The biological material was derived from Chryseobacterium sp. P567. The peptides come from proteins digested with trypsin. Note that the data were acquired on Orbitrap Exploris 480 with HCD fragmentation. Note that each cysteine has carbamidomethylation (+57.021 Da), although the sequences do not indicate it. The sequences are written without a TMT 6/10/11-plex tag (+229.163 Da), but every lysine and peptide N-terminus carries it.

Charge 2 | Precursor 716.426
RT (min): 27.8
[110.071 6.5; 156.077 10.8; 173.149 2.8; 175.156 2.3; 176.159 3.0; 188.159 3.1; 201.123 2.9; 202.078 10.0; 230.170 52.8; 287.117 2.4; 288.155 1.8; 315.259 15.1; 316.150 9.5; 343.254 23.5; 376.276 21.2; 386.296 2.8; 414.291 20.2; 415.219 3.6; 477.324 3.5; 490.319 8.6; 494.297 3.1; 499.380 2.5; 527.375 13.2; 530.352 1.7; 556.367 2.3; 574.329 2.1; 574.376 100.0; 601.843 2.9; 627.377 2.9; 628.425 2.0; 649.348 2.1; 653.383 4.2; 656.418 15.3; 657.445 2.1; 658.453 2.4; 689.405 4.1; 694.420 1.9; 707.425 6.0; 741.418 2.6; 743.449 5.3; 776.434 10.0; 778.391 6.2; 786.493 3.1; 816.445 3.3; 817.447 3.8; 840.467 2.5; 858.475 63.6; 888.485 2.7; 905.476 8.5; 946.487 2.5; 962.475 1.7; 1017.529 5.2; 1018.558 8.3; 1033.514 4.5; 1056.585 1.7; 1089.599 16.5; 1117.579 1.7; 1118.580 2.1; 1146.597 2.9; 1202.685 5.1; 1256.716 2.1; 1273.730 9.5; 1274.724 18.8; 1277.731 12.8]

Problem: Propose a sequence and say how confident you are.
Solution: IALESDPTK
Probability: 0.99

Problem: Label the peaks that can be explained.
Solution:
m/z 574.376: y3
m/z 858.475: b6
m/z 230.170: cleaved tag
m/z 343.254: b1
m/z 376.276: y1
m/z 414.291: b2
m/z 1089.599: y8
m/z 656.418: b4
m/z 315.259: a1
m/z 527.375: b3
m/z 776.434: y5
m/z 905.476: y6
m/z 1018.558: y7
m/z 707.425: precursor-H2O^2+
m/z 743.449: b5
m/z 689.405: y4
m/z 477.324: y2
m/z 386.296: a2
m/z 840.467: b6-H2O
m/z 499.380: a3
m/z 556.367: y3-H2O
m/z 628.425: a4
m/z 1056.585: b8

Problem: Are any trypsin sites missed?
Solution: None were missed.